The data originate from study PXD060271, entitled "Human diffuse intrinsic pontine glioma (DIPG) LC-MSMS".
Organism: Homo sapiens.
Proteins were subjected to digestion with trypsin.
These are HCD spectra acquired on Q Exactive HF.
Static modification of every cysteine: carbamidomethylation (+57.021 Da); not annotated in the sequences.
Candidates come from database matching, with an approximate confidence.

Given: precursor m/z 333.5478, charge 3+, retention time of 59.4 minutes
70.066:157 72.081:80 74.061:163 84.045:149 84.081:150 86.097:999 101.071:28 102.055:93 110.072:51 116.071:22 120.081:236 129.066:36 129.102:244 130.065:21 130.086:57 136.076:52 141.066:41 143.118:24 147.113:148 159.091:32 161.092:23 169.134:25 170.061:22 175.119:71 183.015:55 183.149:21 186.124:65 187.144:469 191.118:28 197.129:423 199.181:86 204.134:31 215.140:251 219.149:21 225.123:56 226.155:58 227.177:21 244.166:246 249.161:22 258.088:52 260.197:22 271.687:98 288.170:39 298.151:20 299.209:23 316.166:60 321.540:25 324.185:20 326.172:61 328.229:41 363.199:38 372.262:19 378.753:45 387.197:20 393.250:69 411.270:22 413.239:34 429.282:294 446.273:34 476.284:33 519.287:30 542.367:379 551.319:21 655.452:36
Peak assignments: y1 = 147.11, y1++ = 74.06, y2 = 244.17, y3 = 372.26, y4 = 429.28, y5 = 542.37, y5++ = 271.69, y6 = 655.45, y6++ = 328.23, y7++ = 378.75, y1-H2O = 129.10, y1-NH3 = 130.09, y2-H2O = 226.16, y4-H2O = 411.27, b2-H2O = 225.12, b3-H2O = 326.17, a1 = 102.06, a2 = 215.14, GK internal = 186.12, LL-CO internal = 199.18, LL internal = 227.18, LGK internal = 299.21, imm(P) = 70.07, imm(E-H2O) = 84.05, imm(K-NH3) = 84.08, imm(L/I) = 86.10
Match: ELTLLGKPK
Posterior probability: 0.99
PTMs: none; Elemental formula: C46H83N11O13; Theoretical neutral mass: 997.6172 Da; Precursor mass error: +4.4 ppm; Bond coverage: 7 of 8; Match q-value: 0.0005; Protein match: Transcription factor A, mitochondrial (TFAM, Q00059); Location: 148-156; Measured neutral mass: 997.622 Da